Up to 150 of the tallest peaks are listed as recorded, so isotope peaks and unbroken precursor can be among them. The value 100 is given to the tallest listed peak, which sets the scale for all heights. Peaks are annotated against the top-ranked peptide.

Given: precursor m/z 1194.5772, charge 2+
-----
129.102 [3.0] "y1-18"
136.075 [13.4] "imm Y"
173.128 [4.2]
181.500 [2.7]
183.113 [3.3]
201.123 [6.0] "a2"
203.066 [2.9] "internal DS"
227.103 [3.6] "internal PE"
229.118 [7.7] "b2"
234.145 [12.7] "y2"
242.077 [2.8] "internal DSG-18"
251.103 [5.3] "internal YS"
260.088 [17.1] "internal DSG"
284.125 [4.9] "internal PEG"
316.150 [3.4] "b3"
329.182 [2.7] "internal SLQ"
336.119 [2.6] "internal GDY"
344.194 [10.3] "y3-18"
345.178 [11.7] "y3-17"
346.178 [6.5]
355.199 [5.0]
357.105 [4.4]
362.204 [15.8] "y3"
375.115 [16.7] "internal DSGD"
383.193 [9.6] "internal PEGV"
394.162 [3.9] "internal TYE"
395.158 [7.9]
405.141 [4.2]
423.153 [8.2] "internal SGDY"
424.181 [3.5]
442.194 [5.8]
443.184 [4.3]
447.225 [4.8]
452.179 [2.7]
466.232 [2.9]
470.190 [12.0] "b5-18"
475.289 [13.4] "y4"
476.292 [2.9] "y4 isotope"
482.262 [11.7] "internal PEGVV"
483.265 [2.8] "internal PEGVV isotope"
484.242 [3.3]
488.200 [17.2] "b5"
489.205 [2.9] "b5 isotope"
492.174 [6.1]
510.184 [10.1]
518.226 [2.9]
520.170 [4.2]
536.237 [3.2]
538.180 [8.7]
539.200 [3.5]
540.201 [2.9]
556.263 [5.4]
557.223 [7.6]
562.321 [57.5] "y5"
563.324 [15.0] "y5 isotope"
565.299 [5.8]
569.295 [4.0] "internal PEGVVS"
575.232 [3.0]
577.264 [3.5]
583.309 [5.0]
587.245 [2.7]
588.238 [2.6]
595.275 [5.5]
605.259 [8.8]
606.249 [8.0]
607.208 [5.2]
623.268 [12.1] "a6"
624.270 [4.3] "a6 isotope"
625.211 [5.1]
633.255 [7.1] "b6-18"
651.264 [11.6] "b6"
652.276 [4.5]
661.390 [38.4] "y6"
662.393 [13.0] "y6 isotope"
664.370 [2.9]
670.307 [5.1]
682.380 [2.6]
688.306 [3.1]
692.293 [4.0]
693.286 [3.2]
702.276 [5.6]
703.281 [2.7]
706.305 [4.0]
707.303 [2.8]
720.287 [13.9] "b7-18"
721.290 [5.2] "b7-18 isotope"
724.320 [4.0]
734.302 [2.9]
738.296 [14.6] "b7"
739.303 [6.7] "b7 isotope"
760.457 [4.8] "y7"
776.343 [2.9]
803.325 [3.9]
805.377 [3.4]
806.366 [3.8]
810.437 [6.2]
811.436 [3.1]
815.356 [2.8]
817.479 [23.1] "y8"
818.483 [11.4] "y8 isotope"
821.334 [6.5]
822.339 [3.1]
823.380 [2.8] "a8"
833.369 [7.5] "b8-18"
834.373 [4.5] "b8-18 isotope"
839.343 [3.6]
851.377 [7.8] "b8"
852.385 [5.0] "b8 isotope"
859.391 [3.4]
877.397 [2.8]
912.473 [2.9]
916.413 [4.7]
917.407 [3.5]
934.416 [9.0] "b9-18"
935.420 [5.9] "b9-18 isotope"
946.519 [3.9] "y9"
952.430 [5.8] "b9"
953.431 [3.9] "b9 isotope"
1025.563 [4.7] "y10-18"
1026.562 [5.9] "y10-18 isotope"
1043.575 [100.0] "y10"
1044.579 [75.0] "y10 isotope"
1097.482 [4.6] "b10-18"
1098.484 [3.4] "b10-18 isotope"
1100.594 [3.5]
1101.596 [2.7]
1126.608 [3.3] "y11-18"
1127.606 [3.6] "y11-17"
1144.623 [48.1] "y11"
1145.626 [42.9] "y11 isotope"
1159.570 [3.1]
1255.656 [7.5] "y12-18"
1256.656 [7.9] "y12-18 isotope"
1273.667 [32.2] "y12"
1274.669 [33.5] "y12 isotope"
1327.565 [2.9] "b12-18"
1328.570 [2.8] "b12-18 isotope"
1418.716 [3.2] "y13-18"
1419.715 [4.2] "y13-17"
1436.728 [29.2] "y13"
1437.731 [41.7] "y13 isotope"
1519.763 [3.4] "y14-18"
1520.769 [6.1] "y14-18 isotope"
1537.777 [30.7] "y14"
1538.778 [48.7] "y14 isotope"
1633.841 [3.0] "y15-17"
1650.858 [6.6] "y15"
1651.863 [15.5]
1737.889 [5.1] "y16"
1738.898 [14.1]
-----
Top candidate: LDSGDYSLTYETPEGVVSLQSK, probability 99%
Modified residues: none
Formula: C104H162N24O40
Theoretical neutral mass: 2387.1380 Da
Precursor mass error: +0.8 ppm
Share of listed intensity explained: 77%
Neutral mass: 2387.140 Da

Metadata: Sample from Lathyrus oleraceus. Experimental condition: material: chloroplast membrane fraction; extract: sucrose gradient membrane fraction, in-gel tryptic digest. Protease: trypsin. MS used: Orbitrap Eclipse.